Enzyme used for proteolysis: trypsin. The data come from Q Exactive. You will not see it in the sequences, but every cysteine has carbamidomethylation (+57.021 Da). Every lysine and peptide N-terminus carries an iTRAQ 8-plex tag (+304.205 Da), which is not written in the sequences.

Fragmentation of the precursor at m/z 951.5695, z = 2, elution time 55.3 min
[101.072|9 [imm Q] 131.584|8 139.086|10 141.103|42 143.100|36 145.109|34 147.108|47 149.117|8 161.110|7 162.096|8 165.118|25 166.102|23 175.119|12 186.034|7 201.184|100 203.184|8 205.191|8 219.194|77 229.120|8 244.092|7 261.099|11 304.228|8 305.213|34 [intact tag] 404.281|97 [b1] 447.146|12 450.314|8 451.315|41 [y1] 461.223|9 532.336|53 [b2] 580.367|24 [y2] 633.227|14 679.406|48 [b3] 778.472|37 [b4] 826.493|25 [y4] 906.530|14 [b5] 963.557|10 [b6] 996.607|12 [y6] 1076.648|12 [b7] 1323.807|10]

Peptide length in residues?
The peptide is 11 residues long.

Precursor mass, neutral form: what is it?
It is 1901.124 Da, since (m/z − 1.00728) × 2 gives that value.

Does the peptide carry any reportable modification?
No, there is none to report.

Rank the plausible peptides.
VQFVQGIFVEK (confidence 0.99)

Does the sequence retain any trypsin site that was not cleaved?
No missed sites.

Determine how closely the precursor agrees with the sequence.
Since the calculated m/z is 951.5691, the error works out to +0.4 ppm.

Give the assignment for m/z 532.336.
The annotation at m/z 532.336 is b2, which stands for the first 2 residues (VQ), charge 1+.

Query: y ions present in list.
y1, y2, y4 and y6.